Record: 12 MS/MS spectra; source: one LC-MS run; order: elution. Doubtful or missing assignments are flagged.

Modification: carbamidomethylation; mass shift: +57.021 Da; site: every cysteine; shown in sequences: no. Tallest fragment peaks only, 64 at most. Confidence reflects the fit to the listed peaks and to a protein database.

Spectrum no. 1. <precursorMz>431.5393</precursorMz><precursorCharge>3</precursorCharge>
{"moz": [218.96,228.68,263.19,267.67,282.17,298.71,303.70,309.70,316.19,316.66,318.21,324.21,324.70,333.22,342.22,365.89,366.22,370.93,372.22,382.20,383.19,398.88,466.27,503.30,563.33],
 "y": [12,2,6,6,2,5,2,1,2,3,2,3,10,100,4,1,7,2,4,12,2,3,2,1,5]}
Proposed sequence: GR[Label:13C(6)]S[Phospho]R[Label:13C(6)]T[Phospho]PPTSR[Label:13C(6)], probability 55%; or anything else, probability 45%
Peaks accounted for: 282.17 [y5²⁺], 316.66 [b5-H3PO4²⁺], 398.88 [prec-H3PO4³⁺], 466.27 [y4], 563.33 [y5]

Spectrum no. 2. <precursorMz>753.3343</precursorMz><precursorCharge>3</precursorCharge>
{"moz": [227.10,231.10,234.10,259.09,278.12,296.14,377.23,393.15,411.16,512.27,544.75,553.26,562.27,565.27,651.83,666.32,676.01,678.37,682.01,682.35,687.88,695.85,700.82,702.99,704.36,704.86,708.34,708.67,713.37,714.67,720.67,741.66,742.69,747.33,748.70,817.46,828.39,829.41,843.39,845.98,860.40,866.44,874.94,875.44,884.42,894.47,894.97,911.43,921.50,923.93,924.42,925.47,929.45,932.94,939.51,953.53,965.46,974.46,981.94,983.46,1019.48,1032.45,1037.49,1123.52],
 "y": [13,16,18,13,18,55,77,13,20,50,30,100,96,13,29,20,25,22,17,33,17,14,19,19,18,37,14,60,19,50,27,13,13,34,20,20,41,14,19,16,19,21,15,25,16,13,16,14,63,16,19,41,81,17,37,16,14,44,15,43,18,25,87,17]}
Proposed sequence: GHTDTEGR[Label:13C(6)]PPS[Phospho]PPPTST[Phospho]PEK[Label:2H(4)], probability 60%; or GHTDTEGR[Label:13C(6)]PPS[Phospho]PPPTS[Phospho]TPEK[Label:2H(4)], probability 20%; or GHTDTEGR[Label:13C(6)]PPS[Phospho]PPPT[Phospho]STPEK[Label:2H(4)], probability 5%
Protein: Heat shock factor protein 1 (HSF1, Q00613)
Location: 353-372
Peaks accounted for, taking the likeliest candidate: 278.12 [b3-H2O], 296.14 [b3], 377.23 [y3], 393.15 [b4-H2O], 411.16 [b4], 562.27 [b11-H3PO4²⁺], 720.67 [prec-H3PO4³⁺], 747.33 [prec-H2O³⁺], 843.39 [y7], 860.40 [b8], 924.42 [y16²⁺], 932.94 [y17-H3PO4²⁺], 939.51 [y9-H3PO4], 981.94 [y17²⁺], 983.46 [y18-H3PO4²⁺], 1019.48 [y9-H2O], 1032.45 [y18²⁺], 1037.49 [y9], 1123.52 [b11-H3PO4]

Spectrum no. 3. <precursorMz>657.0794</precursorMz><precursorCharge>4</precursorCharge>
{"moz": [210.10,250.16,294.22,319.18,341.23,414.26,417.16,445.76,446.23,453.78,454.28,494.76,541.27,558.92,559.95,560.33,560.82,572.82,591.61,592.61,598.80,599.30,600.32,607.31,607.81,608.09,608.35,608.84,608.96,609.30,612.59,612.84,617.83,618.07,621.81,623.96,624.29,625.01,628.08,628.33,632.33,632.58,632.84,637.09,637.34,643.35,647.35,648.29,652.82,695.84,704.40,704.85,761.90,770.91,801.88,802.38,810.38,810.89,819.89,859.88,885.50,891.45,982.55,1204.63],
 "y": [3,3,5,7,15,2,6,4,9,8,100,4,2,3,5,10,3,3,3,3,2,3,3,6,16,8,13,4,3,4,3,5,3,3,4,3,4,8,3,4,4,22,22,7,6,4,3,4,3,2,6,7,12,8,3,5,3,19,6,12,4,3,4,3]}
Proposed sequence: SR[Label:13C(6)]S[Phospho]PITTNHR[Label:13C(6)]PS[Phospho]PDPEQR[Label:13C(6)]PLR[Label:13C(6)], probability 85%; or anything else, probability 15%
Intensity explained: 52%
Cleavages seen: 7 of 20
Protein: Transcription factor ETV6 (ETV6, P41212)
Location: 182-202
Peaks accounted for: 250.16 [b2], 294.22 [y2], 319.18 [b3-H3PO4], 341.23 [y5²⁺], 417.16 [b3], 445.76 [y7-NH3²⁺], 454.28 [y7²⁺], 560.33 [y9²⁺], 572.82 [b10-H3PO4²⁺], 621.81 [b10²⁺], 632.58 [prec-H3PO4⁴⁺], 632.84 [prec-H3PO4⁴⁺ iso1], 643.35 [y11-H3PO4²⁺], 652.82 [prec-NH3⁴⁺], 704.85 [b12-H3PO4²⁺], 810.89 [b14-H3PO4²⁺], 859.88 [b14²⁺]

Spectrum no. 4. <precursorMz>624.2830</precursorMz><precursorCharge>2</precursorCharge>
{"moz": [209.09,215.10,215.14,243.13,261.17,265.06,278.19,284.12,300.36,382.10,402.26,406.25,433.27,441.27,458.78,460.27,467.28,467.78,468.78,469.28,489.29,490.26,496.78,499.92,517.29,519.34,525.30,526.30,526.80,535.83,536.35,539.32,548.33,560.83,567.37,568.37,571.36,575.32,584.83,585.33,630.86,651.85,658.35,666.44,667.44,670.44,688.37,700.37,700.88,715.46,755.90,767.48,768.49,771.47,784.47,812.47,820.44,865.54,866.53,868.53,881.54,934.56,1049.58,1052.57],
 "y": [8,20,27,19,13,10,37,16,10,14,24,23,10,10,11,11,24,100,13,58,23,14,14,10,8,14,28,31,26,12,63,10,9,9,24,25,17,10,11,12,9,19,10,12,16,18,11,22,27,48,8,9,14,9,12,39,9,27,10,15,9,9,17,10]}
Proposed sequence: ST[Phospho]PS[Phospho]PVLQPR[Label:13C(6)], probability 45%; or S[Phospho]TPS[Phospho]PVLQPR[Label:13C(6)], probability 25%; or anything else, probability 30%
Peaks accounted for, taking the likeliest candidate: 261.17 [y2-NH3], 278.19 [y2], 406.25 [y3], 441.27 [y8-H3PO4²⁺], 490.26 [y8²⁺], 519.34 [y4], 715.46 [y6], 784.47 [y7-H3PO4], 881.54 [y8-H3PO4]

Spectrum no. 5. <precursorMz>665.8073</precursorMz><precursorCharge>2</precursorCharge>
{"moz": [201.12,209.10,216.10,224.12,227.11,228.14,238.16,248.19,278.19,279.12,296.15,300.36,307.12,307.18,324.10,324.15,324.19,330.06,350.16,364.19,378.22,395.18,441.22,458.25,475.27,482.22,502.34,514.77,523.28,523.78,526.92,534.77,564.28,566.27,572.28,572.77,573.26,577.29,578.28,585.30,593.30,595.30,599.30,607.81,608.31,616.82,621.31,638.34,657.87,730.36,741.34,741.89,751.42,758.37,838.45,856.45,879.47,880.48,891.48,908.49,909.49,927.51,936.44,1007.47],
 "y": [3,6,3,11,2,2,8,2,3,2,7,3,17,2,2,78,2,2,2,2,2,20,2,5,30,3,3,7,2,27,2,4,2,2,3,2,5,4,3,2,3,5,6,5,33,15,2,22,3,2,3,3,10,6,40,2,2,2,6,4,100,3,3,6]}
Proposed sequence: WHASLYPAS[Phospho]GR[Label:13C(6)], probability 99%
Intensity explained: 70%
Cleavages seen: 7 of 10
Protein: Eukaryotic translation initiation factor 4E transporter (EIF4ENIF1, Q9NRA8)
Location: 66-76
Peaks accounted for: 201.12 [int(SL)], 209.10 [int(HA)], 238.16 [y2], 296.15 [a2], 307.18 [y3-H3PO4], 324.15 [b2], 364.19 [int(SLY)], 378.22 [y4-H3PO4], 395.18 [b3], 475.27 [y5-H3PO4], 482.22 [b4], 523.78 [y10-H3PO4²⁺], 572.77 [y10²⁺], 577.29 [b5-H2O], 595.30 [b5], 616.82 [prec-H3PO4²⁺], 638.34 [y6-H3PO4], 751.42 [y7-H3PO4], 758.37 [b6], 838.45 [y8-H3PO4], 909.49 [y9-H3PO4], 936.44 [y8], 1007.47 [y9]

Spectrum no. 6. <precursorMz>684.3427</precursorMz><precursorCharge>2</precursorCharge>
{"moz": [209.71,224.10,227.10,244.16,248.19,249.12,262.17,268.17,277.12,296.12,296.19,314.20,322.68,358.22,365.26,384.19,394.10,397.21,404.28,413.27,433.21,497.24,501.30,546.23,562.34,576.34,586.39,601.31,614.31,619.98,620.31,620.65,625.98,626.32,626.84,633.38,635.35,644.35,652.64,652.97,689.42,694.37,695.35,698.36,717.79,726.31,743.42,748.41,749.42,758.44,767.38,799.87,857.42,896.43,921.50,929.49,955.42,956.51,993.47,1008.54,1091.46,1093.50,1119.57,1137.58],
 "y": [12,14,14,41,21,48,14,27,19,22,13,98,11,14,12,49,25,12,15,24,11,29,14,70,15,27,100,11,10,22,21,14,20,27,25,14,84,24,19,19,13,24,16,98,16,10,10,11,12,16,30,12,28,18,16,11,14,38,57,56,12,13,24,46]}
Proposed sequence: K[Label:2H(4)]ESYS[Phospho]IYVYK[Label:2H(4)], probability 90%; or K[Label:2H(4)]ES[Phospho]YSIYVYK[Label:2H(4)], probability 5%
Intensity explained: 33%
Cleavages seen: 5 of 9
Peaks accounted for, taking the likeliest candidate: 244.16 [b2-H2O], 262.17 [b2], 296.19 [y2-H2O], 314.20 [y2], 413.27 [y3], 576.34 [y4], 635.35 [prec-H3PO4²⁺], 689.42 [y5], 694.37 [b6-H3PO4], 758.44 [y6-H3PO4], 921.50 [y7-H3PO4], 955.42 [b7], 956.51 [b8-H3PO4], 1008.54 [y8-H3PO4], 1119.57 [b9-H3PO4], 1137.58 [y9-H3PO4]

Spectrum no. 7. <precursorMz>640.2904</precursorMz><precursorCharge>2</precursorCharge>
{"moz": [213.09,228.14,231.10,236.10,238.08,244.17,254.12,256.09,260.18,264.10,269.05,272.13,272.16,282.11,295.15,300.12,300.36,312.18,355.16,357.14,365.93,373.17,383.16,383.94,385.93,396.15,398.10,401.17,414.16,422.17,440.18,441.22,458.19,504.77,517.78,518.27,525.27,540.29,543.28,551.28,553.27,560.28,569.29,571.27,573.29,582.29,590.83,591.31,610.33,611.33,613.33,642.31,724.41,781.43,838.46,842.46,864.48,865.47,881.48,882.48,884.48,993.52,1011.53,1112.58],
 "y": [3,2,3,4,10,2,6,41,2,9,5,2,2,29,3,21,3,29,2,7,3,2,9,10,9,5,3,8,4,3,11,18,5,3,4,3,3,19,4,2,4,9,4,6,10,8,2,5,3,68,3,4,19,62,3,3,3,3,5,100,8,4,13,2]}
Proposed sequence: S[Phospho]TETGIAVEMR[Label:13C(6)], probability 85%; or S[Phospho]TETGLAVEMR[Label:13C(6)], probability 5%; or ST[Phospho]ETGIAVEMR[Label:13C(6)], probability 5%
Intensity explained: 61%
Cleavages seen: 9 of 10
Peaks accounted for, taking the likeliest candidate: 213.09 [int(TE-H2O)], 231.10 [int(TE)], 269.05 [b2], 272.16 [int(TGI)], 295.15 [y2-NH3], 300.12 [b3-H3PO4], 312.18 [y2], 398.10 [b3], 401.17 [b4-H3PO4], 441.22 [y3], 458.19 [b5-H3PO4], 540.29 [y4], 571.27 [b6-H3PO4], 591.31 [prec-H3PO4²⁺], 611.33 [y5], 642.31 [b7-H3PO4], 724.41 [y6], 781.43 [y7], 864.48 [y8-H2O], 882.48 [y8], 993.52 [y9-H2O], 1011.53 [y9], 1112.58 [y10]

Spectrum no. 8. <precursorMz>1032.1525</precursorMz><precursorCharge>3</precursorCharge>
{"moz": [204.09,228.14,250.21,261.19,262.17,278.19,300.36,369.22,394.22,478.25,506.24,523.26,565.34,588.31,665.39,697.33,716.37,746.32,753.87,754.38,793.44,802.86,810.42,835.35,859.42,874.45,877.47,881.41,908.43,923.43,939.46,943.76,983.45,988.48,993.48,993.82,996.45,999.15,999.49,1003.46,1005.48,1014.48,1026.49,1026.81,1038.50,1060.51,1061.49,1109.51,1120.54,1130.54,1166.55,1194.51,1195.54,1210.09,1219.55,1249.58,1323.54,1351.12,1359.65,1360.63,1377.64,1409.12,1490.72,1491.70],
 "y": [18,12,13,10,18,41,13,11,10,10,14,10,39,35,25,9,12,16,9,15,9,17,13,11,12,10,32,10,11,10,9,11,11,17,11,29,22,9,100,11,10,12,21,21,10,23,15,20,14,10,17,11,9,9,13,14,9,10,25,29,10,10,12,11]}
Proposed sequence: NR[Label:13C(6)]S[Phospho]YIDR[Label:13C(6)]DSEYLLQENEPDGTLDQK[Label:2H(4)], probability 85%; or anything else, probability 15%
Intensity explained: 53%
Cleavages seen: 9 of 24
Protein: ATP-dependent DNA/RNA helicase DHX36 (DHX36, Q9H2U1)
Location: 159-183
Peaks accounted for: 261.19 [y2-H2O], 262.17 [y2-NH3], 394.22 [y3], 665.39 [y6], 697.33 [b11-H3PO4²⁺], 746.32 [b11²⁺], 753.87 [b12-H3PO4²⁺], 754.38 [b12-H3PO4²⁺ iso1], 802.86 [b12²⁺], 810.42 [b13-H3PO4²⁺], 835.35 [b6], 859.42 [b13²⁺], 874.45 [b14-H3PO4²⁺], 877.47 [y8], 923.43 [b14²⁺], 939.46 [y16-H2O²⁺], 983.45 [y17-NH3²⁺], 988.48 [y9-H2O], 999.49 [prec-H3PO4³⁺], 1026.49 [prec-NH3³⁺], 1060.51 [b17-H3PO4²⁺], 1109.51 [b17²⁺], 1120.54 [y10], 1130.54 [y19²⁺], 1166.55 [b19-H3PO4²⁺], 1249.58 [y11], 1351.12 [b22²⁺], 1359.65 [y12-H2O], 1360.63 [y12-NH3], 1377.64 [y12], 1490.72 [y13]

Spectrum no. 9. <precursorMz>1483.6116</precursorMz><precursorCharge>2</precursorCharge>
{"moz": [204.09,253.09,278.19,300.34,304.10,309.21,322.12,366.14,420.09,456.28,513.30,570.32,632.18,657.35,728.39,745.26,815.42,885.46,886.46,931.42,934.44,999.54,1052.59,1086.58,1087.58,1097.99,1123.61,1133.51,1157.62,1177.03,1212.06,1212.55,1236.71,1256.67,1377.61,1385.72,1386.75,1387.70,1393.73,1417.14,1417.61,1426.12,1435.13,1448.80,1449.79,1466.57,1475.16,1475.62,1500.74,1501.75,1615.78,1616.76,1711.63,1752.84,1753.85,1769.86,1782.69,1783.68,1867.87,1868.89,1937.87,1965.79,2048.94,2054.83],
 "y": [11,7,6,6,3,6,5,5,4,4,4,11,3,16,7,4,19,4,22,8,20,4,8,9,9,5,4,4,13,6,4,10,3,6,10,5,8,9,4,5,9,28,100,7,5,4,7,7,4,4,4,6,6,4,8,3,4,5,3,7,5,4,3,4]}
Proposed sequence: DSQDAS[Phospho]AEQSDHDDEVASLASASGGFGTK[Label:2H(4)], probability 50%; or DS[Phospho]QDASAEQSDHDDEVASLASASGGFGTK[Label:2H(4)], probability 25%; or DSQDASAEQS[Phospho]DHDDEVASLASASGGFGTK[Label:2H(4)], probability 25%
Protein: Enhancer of mRNA-decapping protein 4 (EDC4, Q6P2E9)
Location: 870-898
Peaks accounted for, taking the likeliest candidate: 253.09 [int(DH)], 309.21 [y3], 456.28 [y4], 513.30 [y5], 570.32 [y6], 657.35 [y7], 728.39 [y8], 815.42 [y9], 886.46 [y10], 934.44 [y19²⁺], 999.54 [y11], 1086.58 [y12], 1097.99 [y22-NH3²⁺], 1133.51 [y23-NH3²⁺], 1157.62 [y13], 1212.06 [y25-H3PO4²⁺], 1256.67 [y14], 1385.72 [y15], 1500.74 [y16], 1501.75 [y16 iso1], 1615.78 [y17], 1711.63 [b16-H3PO4], 1752.84 [y18], 1782.69 [b17-H3PO4], 1783.68 [b17-H3PO4 iso1], 1867.87 [y19], 1868.89 [y19 iso1], 1937.87 [y20-NH3]

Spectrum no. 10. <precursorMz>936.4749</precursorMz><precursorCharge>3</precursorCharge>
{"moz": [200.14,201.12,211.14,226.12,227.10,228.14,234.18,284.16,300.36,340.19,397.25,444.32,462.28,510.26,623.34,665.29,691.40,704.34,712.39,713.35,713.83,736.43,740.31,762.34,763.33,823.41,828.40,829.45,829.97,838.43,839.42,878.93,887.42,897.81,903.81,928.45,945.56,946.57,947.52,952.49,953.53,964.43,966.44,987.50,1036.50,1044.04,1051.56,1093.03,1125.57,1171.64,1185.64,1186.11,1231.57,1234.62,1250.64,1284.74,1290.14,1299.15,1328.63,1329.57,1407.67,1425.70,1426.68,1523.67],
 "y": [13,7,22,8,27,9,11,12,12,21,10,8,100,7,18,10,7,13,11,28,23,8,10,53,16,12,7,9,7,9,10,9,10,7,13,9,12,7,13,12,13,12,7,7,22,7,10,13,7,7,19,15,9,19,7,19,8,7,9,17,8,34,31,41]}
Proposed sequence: LPEPSVLSEVTK[Label:2H(4)]PPPCLENSS[Phospho]PPSR[Label:13C(6)], probability 65%; or LPEPSVLSEVTK[Label:2H(4)]PPPCLENS[Phospho]SPPSR[Label:13C(6)], probability 20%
Protein: Protein phosphatase 1 regulatory subunit 12C (PPP1R12C, Q9BZL4)
Location: 479-503
Peaks accounted for, taking the likeliest candidate: 201.12 [int(LS)], 211.14 [b2], 227.10 [int(PE)], 234.18 [int(TK[Label:2H(4)])], 284.16 [int(PSV)], 340.19 [b3], 397.25 [int(PSVL)], 462.28 [y4], 510.26 [int(PEPSV)], 623.34 [b6], 665.29 [y11²⁺], 691.40 [b13²⁺], 713.35 [y13-H3PO4²⁺], 736.43 [b7], 762.34 [y13²⁺], 823.41 [y22³⁺], 828.40 [y14²⁺], 878.93 [y15²⁺], 903.81 [prec-H3PO4³⁺], 928.45 [y16²⁺], 952.49 [b9], 987.50 [y18-H3PO4²⁺], 1036.50 [y18²⁺], 1044.04 [y19-H3PO4²⁺], 1051.56 [b10], 1093.03 [y19²⁺], 1185.64 [y22-H3PO4²⁺], 1231.57 [y11-H3PO4], 1234.62 [y22²⁺], 1284.74 [b12], 1290.14 [y23-H2O²⁺], 1299.15 [y23²⁺], 1328.63 [y12-H3PO4], 1329.57 [y11], 1425.70 [y13-H3PO4], 1523.67 [y13]

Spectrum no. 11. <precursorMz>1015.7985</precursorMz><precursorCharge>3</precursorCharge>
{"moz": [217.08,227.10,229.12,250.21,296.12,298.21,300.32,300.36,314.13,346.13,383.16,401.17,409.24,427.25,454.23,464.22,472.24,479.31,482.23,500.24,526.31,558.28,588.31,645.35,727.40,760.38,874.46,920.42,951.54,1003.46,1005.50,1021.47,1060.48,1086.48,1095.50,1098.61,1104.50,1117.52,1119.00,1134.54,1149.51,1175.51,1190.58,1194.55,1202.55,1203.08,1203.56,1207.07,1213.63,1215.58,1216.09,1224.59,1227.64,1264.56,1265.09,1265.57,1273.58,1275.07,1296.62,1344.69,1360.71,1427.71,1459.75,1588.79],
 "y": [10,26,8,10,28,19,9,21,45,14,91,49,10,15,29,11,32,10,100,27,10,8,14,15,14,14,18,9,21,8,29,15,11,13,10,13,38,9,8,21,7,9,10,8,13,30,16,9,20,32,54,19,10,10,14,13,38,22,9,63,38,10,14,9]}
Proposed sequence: SPESVPVDSNK[Label:2H(4)]DCTT[Phospho]PLEMFSNVEFK[Label:2H(4)], probability 75%; or SPESVPVDS[Phospho]NK[Label:2H(4)]DCTTPLEMFSNVEFK[Label:2H(4)], probability 15%; or SPESVPVDSNK[Label:2H(4)]DCT[Phospho]TPLEMFSNVEFK[Label:2H(4)], probability 10%
Protein: ATPase family AAA domain-containing protein 5 (ATAD5, Q96QE3)
Location: 86-111
Peaks accounted for, taking the likeliest candidate: 217.08 [int(ES)], 227.10 [int(PE)], 229.12 [int(VE)], 296.12 [b3-H2O], 298.21 [y2], 314.13 [b3], 383.16 [b4-H2O], 401.17 [b4], 409.24 [y3-H2O], 427.25 [y3], 472.24 [a5], 482.23 [b5-H2O], 500.24 [b5], 526.31 [y4], 645.35 [int(PVDSNK[Label:2H(4)])], 727.40 [y6], 874.46 [y7], 1005.50 [y8], 1086.48 [b19²⁺], 1117.52 [y9-NH3], 1134.54 [y9], 1175.51 [y19²⁺], 1224.59 [y21-H3PO4²⁺], 1264.56 [y21-H2O²⁺], 1273.58 [y21²⁺], 1344.69 [y11], 1427.71 [y12-H3PO4]

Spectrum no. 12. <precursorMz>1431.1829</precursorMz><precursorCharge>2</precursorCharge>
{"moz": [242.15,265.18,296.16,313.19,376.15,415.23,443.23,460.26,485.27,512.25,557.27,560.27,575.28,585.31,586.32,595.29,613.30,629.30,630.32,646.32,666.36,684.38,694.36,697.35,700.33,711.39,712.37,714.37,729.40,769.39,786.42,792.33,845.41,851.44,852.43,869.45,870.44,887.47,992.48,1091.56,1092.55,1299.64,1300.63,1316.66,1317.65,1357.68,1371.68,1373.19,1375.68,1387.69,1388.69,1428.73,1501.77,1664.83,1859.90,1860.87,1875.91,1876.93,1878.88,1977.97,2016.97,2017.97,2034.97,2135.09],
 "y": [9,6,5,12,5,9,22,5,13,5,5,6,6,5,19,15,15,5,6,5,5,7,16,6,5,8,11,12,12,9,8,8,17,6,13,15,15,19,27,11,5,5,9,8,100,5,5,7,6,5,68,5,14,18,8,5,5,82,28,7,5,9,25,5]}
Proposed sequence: QLAFS[Phospho]TVGTPDYIAPEVFMQTGYNK[Label:2H(4)], probability 55%; or QLAFST[Phospho]VGTPDYIAPEVFMQTGYNK[Label:2H(4)], probability 40%
Protein: Serine/threonine-protein kinase 38 (STK38, Q15208)
Location: 277-301
Peaks accounted for, taking the likeliest candidate: 242.15 [b2], 265.18 [y2], 296.16 [b3-NH3], 313.19 [b3], 376.15 [int(PDY)], 443.23 [b4-NH3], 460.26 [b4], 485.27 [y4], 560.27 [int(PDYIA)], 586.32 [y5], 630.32 [b6-H3PO4], 697.35 [y6-NH3], 714.37 [y6], 729.40 [b7-H3PO4], 786.42 [b8-H3PO4], 845.41 [y7], 887.47 [b9-H3PO4], 992.48 [y8], 1091.56 [y9], 1299.64 [y11-H2O], 1300.63 [y11-NH3], 1317.65 [y11], 1388.69 [y12], 1501.77 [y13], 1664.83 [y14], 1859.90 [y16-NH3], 1876.93 [y16], 1977.97 [y17], 2017.97 [y18-NH3], 2034.97 [y18]

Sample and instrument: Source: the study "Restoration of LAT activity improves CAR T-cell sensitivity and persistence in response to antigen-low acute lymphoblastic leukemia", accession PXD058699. Taxonomy: Homo sapiens. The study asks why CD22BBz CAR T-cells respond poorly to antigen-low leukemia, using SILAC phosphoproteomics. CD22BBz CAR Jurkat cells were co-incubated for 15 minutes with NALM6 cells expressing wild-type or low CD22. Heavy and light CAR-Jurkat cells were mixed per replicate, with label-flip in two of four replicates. Sample details: strain: Jurkat (CD22BBz CAR clone) co-incubated with NALM6; material: cells; time: 15 min co-incubation; extract: phosphopeptides (TiO2 and Fe-NTA enrichment); fraction: high pH fraction 11. The peptides result from digestion with trypsin. Acquisition: HCD on Q Exactive HF-X.